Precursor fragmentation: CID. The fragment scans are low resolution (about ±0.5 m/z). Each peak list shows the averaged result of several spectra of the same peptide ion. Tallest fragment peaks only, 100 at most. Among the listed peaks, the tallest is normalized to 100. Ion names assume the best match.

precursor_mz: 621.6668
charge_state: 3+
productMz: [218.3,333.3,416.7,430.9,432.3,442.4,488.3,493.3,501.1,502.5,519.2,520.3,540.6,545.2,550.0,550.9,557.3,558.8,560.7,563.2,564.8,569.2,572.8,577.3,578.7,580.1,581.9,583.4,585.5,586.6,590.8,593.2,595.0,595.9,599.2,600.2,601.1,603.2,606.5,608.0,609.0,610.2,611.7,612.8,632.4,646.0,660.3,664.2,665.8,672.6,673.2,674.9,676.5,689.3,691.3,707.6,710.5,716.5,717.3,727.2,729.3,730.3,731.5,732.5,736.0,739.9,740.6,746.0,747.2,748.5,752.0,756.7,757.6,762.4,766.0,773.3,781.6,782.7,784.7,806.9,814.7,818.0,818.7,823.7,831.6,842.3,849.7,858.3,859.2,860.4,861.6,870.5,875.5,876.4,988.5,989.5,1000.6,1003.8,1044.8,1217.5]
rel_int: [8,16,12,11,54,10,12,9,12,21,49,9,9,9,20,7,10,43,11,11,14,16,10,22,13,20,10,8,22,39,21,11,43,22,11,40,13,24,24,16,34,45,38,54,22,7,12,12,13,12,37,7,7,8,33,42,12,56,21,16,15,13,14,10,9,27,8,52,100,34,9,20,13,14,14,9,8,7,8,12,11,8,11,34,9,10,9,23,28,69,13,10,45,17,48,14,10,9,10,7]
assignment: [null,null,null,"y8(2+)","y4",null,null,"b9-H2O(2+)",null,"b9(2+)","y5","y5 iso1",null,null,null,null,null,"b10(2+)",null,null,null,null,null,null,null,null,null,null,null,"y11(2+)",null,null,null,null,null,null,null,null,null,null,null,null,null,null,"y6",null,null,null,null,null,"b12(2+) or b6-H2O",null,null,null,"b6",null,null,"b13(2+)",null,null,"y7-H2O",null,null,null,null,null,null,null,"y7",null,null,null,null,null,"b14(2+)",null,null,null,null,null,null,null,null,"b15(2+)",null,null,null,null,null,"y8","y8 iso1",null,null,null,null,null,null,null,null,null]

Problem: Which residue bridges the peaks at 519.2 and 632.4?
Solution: It works out to 113.2, which fits leucine or isoleucine (L/I) (residue mass 113.1).

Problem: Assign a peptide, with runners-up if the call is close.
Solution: KPSNTYQALLDLSVDAK - almost certain, 99%

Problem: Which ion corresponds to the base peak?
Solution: What appears at m/z 747.2 is y7, namely the last 7 residues (DLSVDAK), charge 1+.